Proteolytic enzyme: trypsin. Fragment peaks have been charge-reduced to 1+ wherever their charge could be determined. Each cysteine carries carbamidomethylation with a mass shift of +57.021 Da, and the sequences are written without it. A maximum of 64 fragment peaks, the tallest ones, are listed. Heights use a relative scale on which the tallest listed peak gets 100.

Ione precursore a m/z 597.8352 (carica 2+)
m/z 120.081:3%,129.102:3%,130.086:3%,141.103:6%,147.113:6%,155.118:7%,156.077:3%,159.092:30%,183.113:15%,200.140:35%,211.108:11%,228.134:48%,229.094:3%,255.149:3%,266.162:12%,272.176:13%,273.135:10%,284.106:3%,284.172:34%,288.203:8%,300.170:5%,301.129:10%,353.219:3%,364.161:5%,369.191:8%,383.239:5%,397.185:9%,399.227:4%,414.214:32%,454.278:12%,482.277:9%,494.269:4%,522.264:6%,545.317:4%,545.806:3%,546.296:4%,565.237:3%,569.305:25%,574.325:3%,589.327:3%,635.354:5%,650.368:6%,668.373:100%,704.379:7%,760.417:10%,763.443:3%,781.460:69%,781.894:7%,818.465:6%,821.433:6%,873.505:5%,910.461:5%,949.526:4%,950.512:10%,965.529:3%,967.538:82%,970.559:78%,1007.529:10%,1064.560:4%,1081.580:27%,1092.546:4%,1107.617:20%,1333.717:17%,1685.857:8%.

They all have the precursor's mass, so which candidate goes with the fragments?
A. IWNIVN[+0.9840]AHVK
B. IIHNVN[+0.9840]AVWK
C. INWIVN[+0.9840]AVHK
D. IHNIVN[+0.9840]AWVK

C, namely INWIVN[+0.9840]AVHK. Matching the b and y ions to the spectrum gives 9 for A, 2 for B, 11 for C and 2 for D.

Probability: 99%
Annotated peaks:
y6 668.373
y8 967.538
y7 781.460
b2 228.134
a2 200.140
y2 284.172
b3 414.214
W immonium 159.092
y9 1081.580
y5 569.305
WI-28 internal 272.176
y4 454.278
y2-18 266.162
b2-17 211.108
NW-28 internal 273.135
NW internal 301.129
y8-17 950.512
b3-17 397.185
y1 147.113
WI internal 300.170
y3 383.239
y9-17 1064.560
IVN[+0.9840]A internal 399.227
prec-17^2 589.327
y1-18 129.102
y1-17 130.086